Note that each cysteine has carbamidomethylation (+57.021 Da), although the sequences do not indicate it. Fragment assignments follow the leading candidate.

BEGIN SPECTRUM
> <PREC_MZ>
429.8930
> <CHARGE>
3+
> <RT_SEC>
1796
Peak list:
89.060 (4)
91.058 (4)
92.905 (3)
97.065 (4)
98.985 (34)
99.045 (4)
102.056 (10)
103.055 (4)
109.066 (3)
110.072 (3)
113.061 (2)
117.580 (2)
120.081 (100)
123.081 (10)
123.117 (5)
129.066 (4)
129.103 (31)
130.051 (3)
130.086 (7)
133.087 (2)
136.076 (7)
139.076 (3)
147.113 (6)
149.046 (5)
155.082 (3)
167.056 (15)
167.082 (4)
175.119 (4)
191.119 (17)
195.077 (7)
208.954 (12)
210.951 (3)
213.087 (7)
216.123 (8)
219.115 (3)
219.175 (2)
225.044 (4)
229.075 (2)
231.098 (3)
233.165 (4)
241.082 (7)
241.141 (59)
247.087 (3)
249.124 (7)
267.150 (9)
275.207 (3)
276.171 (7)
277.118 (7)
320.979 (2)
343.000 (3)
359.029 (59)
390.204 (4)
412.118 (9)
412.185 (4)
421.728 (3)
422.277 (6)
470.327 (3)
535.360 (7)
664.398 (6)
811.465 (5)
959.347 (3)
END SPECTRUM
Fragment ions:
147.113,y(1) +K
275.207,y(2) +K
422.277,y(3) +F
535.360,y(4) +L
664.398,y(5) +E
811.465,y(6) +F
129.103,y(1)-H2O
130.086,y(1)-NH3
241.082,b(2)-H2O
102.056,a(1)
231.098,a(2)
390.204,FEL internal
120.081,F immonium
Likeliest peptide: EEAFFELFKK [99%]
Modifications: none; Chemical formula: C63H90N12O17; Calculated monoisotopic mass: 1286.6547 Da; Precursor error: +1.9 ppm; Matched intensity: 34%; Bond coverage: 6 of 9; Protein: Phosphate transport regulator (NITMOv2_0712, A0A0K2G864); Position in protein: 8-17; Organism: Nitrospira moscoviensis; Stretches of unproven order: E1-F4

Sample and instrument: Sample organism: Nitrospira moscoviensis. Recorded for this sample: strain: M-1; genome: NZ_CP011801.1; material: cells; medium: NOB mineral salts medium with nitrite; setting: membrane bioreactor, steady state; extract: membrane protein fraction (DDM solubilised). Cleaved with trypsin. Acquired on Q Exactive.